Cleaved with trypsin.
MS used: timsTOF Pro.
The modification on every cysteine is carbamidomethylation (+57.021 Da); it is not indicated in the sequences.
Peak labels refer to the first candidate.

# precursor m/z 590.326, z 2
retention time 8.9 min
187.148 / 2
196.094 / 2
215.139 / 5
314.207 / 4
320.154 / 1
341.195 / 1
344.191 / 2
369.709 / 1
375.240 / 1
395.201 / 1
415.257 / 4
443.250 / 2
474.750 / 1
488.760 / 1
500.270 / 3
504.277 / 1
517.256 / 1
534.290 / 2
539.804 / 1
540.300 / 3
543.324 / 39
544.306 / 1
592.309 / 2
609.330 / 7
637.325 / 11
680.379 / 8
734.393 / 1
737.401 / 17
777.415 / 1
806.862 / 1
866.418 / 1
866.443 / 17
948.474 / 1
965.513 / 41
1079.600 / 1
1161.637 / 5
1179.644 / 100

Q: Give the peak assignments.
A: 375.240 [y(3)]; 543.324 [y(5)]; 680.379 [y(6)]; 737.401 [y(7)]; 866.443 [y(8)]; 965.513 [y(9)]; 539.804 [y(10) 2+]; 215.139 [b(2)]; 314.207 [b(3)]; 443.250 [b(4)]; 500.270 [b(5)]; 637.325 [b(6)]; 948.474 [y(9)-NH3]; 474.750 [y(9)-NH3 2+]; 415.257 [a(4)]; 609.330 [a(6)]; 1179.644 [precursor]

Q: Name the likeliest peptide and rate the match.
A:
1. TIVEGHPAVTR [0.99]

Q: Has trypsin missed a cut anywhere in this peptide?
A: No.